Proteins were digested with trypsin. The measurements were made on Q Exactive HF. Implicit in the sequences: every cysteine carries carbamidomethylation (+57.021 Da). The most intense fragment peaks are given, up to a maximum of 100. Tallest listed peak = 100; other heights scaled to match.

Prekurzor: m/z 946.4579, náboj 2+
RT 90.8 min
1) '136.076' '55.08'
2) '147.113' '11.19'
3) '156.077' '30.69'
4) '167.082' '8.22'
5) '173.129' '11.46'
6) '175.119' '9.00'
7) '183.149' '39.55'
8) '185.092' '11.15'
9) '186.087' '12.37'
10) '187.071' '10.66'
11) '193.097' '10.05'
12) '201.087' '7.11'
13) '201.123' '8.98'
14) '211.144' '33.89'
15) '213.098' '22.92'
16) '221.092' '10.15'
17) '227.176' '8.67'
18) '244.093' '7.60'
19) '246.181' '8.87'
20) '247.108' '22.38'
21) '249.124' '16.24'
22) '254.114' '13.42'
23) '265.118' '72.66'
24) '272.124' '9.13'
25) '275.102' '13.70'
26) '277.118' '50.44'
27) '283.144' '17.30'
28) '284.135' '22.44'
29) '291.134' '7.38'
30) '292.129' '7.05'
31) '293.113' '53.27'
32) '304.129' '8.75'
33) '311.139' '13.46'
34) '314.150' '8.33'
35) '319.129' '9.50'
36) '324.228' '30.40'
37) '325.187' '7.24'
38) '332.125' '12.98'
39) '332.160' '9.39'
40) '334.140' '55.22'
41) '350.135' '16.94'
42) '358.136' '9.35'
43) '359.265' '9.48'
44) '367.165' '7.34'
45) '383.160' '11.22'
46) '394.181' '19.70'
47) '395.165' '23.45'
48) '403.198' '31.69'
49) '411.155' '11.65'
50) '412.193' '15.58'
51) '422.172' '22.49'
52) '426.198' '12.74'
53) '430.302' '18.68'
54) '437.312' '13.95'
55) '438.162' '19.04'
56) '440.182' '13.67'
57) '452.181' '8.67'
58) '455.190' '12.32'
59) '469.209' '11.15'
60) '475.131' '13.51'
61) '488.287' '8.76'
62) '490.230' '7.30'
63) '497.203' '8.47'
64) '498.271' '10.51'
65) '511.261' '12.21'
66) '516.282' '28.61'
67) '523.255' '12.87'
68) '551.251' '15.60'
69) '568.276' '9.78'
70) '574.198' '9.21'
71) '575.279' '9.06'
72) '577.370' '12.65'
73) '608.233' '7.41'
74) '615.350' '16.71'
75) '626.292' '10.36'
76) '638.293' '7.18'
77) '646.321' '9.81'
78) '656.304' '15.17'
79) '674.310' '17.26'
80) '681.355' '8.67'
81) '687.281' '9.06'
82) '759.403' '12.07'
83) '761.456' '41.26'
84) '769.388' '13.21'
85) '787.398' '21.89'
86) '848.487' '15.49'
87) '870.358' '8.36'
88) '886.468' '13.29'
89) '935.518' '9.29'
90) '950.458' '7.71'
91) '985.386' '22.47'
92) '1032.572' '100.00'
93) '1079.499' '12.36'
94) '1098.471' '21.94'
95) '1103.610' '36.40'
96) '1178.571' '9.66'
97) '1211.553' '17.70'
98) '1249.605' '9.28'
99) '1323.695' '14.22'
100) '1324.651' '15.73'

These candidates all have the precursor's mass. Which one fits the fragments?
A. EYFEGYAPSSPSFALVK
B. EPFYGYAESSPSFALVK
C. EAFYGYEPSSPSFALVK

A: EYFEGYAPSSPSFALVK. How many b and y ions does each candidate match? 13 for A, 8 for B and 10 for C.

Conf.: 0.99
Fragment matches: 136.076 -> Imm-Y | 147.113 -> y1 | 246.181 -> y2 | 254.114 -> internal-PSS-H2O | 265.118 -> a2 | 272.124 -> internal-PSS | 275.102 -> b2-H2O | 292.129 -> internal-GYA | 293.113 -> b2 | 332.125 -> internal-EGY-H2O | 332.160 -> internal-YAP | 334.140 -> internal-FEG | 350.135 -> internal-EGY | 359.265 -> y3 | 403.198 -> internal-PSFA | 422.172 -> b3-H2O | 430.302 -> y4 | 440.182 -> b3 | 497.203 -> internal-YFEG | 516.282 -> internal-PSFAL | 577.370 -> y5 | 608.233 -> b5-H2O | 615.350 -> internal-PSFALV | 761.456 -> y7 | 848.487 -> y8 | 935.518 -> y9 | 1032.572 -> y10 | 1103.610 -> y11 | 1323.695 -> y13